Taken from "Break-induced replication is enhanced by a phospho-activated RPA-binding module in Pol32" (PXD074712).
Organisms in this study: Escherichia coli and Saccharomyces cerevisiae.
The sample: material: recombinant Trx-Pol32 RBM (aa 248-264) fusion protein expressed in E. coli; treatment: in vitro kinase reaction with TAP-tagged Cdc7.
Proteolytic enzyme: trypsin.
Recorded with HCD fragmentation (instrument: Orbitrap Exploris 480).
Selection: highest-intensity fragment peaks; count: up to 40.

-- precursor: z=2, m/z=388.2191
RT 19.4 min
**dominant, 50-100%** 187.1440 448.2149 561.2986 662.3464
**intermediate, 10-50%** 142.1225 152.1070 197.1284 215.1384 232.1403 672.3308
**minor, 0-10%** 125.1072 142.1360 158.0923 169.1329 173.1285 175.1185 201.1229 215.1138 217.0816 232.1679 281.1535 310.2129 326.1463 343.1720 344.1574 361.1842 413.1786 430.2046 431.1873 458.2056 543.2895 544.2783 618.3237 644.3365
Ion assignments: 175.1185 [y1] | 232.1403 [y2] | 361.1842 [y3] | 448.2149 [y4] | 561.2986 [y5] | 281.1535 [y5 2+] | 662.3464 [y6] | 215.1384 [b2] | 158.0923 [y1-NH3] | 215.1138 [y2-NH3] | 343.1720 [y3-H2O] | 344.1574 [y3-NH3] | 430.2046 [y4-H2O] | 431.1873 [y4-NH3] | 543.2895 [y5-H2O] | 644.3365 [y6-H2O] | 197.1284 [b2-H2O] | 310.2129 [b3-H2O] | 187.1440 [a2] | 173.1285 [int IS-CO] | 201.1229 [int IS] | 217.0816 [int SE]
Top candidate: LTISEGR - 99%
PTMs: none; Intensity explained: 85%; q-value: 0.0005; Species: Escherichia coli; Neutral mass: 774.424 Da